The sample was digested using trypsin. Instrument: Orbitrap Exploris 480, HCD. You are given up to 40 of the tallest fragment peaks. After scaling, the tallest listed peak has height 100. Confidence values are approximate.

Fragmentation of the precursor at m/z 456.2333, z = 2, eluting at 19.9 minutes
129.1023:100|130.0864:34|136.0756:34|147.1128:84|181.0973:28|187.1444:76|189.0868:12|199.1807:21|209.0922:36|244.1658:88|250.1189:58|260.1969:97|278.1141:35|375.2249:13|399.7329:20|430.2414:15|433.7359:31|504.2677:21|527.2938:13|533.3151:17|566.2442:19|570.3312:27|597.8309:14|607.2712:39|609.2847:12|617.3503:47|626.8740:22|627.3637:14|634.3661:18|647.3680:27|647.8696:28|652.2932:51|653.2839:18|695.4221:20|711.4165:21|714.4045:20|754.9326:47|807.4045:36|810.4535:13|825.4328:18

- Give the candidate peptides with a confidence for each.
  NYNYIPK [fairly high]

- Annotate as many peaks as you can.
  147.1128 y1; 244.1658 y2; 634.3661 y5; 278.1141 b2; 129.1023 y1-18; 130.0864 y1-17; 250.1189 a2; 136.0756 imm(Y)